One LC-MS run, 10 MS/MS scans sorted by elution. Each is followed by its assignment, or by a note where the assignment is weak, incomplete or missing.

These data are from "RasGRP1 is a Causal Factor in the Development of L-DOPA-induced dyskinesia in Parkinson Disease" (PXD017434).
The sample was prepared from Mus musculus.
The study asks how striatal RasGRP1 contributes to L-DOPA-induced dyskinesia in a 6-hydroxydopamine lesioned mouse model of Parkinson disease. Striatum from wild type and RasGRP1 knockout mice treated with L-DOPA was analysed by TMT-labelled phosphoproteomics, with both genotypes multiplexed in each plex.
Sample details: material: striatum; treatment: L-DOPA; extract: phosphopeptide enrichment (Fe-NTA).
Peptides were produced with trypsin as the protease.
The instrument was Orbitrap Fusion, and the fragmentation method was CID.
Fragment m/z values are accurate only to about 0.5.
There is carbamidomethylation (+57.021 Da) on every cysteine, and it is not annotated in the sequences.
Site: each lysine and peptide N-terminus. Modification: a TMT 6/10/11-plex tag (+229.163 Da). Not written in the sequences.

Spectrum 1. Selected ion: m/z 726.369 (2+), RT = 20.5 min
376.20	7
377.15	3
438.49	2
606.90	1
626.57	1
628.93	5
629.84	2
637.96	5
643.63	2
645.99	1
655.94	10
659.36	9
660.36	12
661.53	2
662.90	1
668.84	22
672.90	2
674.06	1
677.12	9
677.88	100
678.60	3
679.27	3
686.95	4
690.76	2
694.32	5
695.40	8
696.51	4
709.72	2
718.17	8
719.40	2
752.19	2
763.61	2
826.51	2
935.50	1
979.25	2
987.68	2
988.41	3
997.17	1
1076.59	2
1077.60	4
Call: HASTS[+79.9663]PADK
Reliability: very likely
Also possible: n/a
Calculated mass: 1450.7223 Da; Cleavages seen: 2 of 8; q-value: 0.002; Species: Mus musculus
Explained peaks: p-98^2 (677.88), y4 (659.36), p-17^2 (718.17), b5-98 (695.40), y1 (376.20), b5-98 13C (696.51), y1 13C (377.15)

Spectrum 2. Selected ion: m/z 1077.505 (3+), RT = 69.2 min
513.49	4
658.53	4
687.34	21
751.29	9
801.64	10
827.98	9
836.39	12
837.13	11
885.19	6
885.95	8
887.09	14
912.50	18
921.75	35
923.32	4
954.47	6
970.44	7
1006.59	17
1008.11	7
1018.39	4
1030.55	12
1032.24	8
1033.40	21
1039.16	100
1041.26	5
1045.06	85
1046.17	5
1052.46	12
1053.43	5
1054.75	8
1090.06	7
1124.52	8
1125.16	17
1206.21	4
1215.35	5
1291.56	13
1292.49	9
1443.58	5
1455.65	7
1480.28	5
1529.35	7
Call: AKPAAQSEEETATS[+79.9663]PAAS[+79.9663]PTPQSAER
Reliability: likely
Also possible: AKPAAQSEEETATS[+79.9663]PAASPT[+79.9663]PQSAER - long shot
Species: Mus musculus
Explained peaks under the best match: p-98^3 (1045.06), b14-98^2 (921.75), y6 (687.34), b13^2 (887.09), y12 (1291.56), y9 (1052.46), b12^2 (836.39), y12 13C (1292.49), b18-98^2 (1124.52), b17^2 (1090.06), y9-98 (954.47), b17-98^2 (1041.26), y9 13C (1053.43), b2 (658.53)

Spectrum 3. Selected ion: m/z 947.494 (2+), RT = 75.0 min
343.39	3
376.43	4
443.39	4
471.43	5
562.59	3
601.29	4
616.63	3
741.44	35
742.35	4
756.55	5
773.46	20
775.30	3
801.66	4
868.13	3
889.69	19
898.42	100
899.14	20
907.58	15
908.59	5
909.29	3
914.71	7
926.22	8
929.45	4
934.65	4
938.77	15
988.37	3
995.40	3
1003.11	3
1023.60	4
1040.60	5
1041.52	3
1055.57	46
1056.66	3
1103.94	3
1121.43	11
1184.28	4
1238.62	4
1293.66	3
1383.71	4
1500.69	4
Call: LGASNS[+79.9663]PGQPNSVK
Reliability: very likely
Also possible: LGAS[+79.9663]NSPGQPNSVK - long shot
Calculated mass: 1892.9763 Da; Cleavages seen: 5 of 13; Species: Mus musculus
Explained peaks under the best match: p-98^2 (898.42), y8 (1055.57), b6-98 (741.44), y5 (773.46), p-18^2 (938.77), b9 (1121.43), y5-17 (756.55), b3 (471.43), b13-18 (1500.69), y1 (376.43), b9-98 (1023.60), b6-98 13C (742.35), a3 (443.39), y10-98 (1238.62), y8 13C (1056.66), b1 (343.39)

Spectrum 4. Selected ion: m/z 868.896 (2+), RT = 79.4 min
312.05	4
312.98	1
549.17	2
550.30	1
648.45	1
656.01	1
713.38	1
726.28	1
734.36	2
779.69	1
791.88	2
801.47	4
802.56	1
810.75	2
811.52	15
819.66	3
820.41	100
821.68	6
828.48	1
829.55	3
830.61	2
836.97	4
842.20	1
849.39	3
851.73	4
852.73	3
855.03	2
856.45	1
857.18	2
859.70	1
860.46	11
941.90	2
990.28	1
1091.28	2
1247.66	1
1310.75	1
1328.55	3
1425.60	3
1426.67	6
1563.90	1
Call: YSS[+79.9663]VSNIYSDHR
Reliability: long shot
Also possible: YSSVS[+79.9663]NIYSDHR - long shot; YS[+79.9663]SVSNIYSDHR - long shot; YSSVSNIY[+79.9663]SDHR - long shot
Explained peaks under the best match: y2 (312.05), b10 (1425.60), b6-98 (849.39), b3-98 (549.17), b4-98 (648.45)

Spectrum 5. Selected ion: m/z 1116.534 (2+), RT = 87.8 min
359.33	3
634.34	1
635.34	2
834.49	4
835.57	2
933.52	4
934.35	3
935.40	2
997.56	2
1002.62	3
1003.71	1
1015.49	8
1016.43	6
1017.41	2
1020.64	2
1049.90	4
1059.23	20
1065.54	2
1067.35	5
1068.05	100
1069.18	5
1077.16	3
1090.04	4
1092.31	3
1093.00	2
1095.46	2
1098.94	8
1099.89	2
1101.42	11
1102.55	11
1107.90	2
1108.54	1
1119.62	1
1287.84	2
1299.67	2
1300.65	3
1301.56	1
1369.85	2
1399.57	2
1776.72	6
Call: TSSESIVSVPASSTSGS[+79.9663]PSR
Reliability: toss-up
Also possible: TSSESIVSVPASS[+79.9663]TSGSPSR - long shot; TSSESIVSVPASSTS[+79.9663]GSPSR - long shot; TSSESIVSVPAS[+79.9663]STSGSPSR - long shot
Explained peaks under the best match: y11-98 (1015.49), b6 (834.49), b7 (933.52), b8-18 (1002.62), y3 (359.33), b7 13C (934.35), y14-98 (1300.65), b8 (1020.64), b6 13C (835.57), b11 (1287.84), b8-18 13C (1003.71), y14-98 13C (1301.56), b9 (1119.62), b4 (634.34)

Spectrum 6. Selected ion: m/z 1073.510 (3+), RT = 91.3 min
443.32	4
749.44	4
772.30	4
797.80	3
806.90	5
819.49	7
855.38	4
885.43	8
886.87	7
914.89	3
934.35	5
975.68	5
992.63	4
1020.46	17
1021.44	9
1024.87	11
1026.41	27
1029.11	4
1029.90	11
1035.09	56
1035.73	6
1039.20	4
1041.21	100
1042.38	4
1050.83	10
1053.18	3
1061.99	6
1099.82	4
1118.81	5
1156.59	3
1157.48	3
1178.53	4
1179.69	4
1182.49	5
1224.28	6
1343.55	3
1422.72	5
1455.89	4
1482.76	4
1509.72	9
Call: NLAKPGVTS[+79.9663]TSDSEDEDDQEGEK
Reliability: long shot
Also possible: NLAKPGVTSTS[+79.9663]DSEDEDDQEGEK - long shot; NLAKPGVT[+79.9663]STSDSEDEDDQEGEK - long shot; NLAKPGVTST[+79.9663]SDSEDEDDQEGEK - long shot
Species: Mus musculus
Explained peaks under the best match: p-98^3 (1041.21), y11 (1509.72), b4 (885.43), y5 (819.49), b12-98^2 (806.90), y6 (934.35), y10 (1422.72), b12^2 (855.38), b11-98^2 (749.44), b4^2 (443.32), y8 (1178.53), b14-98^2 (914.89)

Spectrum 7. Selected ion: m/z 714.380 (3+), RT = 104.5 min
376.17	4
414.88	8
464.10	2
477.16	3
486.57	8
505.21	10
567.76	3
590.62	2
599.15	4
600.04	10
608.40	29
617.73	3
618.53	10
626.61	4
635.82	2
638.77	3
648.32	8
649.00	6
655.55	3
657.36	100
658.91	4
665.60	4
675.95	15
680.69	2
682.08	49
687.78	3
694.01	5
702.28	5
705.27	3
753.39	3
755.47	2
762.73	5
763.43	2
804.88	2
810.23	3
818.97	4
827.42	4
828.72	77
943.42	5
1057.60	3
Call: SRS[+79.9663]TTELNDPLIEK
Reliability: long shot
Also possible: SRSTT[+79.9663]ELNDPLIEK - long shot; SRST[+79.9663]TELNDPLIEK - long shot; S[+79.9663]RSTTELNDPLIEK - long shot
Species: Mus musculus
Explained peaks under the best match: b9^2 (657.36), y5 (828.72), p-98^3 (682.08), b9-98^2 (608.40), y2 (505.21), b8^2 (600.04), y3 (618.53), y5^2 (414.88), b12^2 (818.97), y1 (376.17), y7 (1057.60)

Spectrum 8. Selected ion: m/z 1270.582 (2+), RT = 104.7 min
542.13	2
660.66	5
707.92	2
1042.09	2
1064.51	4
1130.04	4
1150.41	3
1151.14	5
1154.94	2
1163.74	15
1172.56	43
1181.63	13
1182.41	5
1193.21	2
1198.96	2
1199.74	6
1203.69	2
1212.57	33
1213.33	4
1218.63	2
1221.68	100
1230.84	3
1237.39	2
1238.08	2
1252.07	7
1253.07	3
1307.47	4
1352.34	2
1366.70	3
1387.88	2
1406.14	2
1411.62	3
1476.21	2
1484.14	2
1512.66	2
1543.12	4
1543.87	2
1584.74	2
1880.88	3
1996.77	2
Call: TDDVS[+79.9663]EKTS[+79.9663]LADQEEVR
Reliability: long shot
Also possible: T[+79.9663]DDVSEKTS[+79.9663]LADQEEVR - long shot; TDDVSEKT[+79.9663]S[+79.9663]LADQEEVR - long shot; TDDVS[+79.9663]EKT[+79.9663]SLADQEEVR - long shot
Explained peaks under the best match: p-98^2 (1221.68), y11 (1584.74)

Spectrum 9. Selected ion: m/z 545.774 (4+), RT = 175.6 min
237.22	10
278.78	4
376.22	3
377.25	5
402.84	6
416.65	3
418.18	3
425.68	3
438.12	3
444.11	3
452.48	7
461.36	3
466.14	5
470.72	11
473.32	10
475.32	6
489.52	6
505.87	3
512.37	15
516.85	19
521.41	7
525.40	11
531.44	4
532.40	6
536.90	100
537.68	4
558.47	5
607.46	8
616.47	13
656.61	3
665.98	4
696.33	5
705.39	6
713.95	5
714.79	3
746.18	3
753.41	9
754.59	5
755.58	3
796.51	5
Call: GMYDGPVFDLTTT[+79.9663]PK
Reliability: very likely
Also possible: GMYDGPVFDLTT[+79.9663]TPK - long shot
Calculated mass: 2179.0678 Da; Cleavages seen: 6 of 14; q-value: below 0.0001; Species: Mus musculus
Explained peaks under the best match: y8^2 (616.47), y2 (473.32), y2^2 (237.22), b5 (753.41), y8-18^2 (607.46), b7^2 (475.32), b4 (696.33), b5 13C (754.59), y3-98^2 (278.78), y1 (376.22), b2 (418.18)

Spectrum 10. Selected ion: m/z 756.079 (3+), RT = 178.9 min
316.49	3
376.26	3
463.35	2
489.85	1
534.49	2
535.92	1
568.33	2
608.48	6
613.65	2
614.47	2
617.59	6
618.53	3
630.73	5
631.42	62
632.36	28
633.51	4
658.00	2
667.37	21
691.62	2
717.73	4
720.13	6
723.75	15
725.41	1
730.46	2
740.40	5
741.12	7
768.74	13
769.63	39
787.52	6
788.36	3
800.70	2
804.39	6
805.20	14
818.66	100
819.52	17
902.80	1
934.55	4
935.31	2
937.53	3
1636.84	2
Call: ILSDVTHS[+79.9663]AVFGVPASK
Reliability: toss-up
Also possible: ILSDVT[+79.9663]HSAVFGVPASK - toss-up
Species: Mus musculus
Explained peaks under the best match: b13^2 (818.66), y4 (631.42), y4 13C (632.36), p-98^3 (723.75), y13^2 (805.20), b12^2 (768.74), b12-98^2 (720.13), y6 (787.52), b9-18^2 (608.48), y7 (934.55), y4^2 (316.49), y6 13C (788.36), y1 (376.26), y3 (534.49), b9-98^2 (568.33), y2 (463.35), b11-98^2 (691.62), y5 (730.46)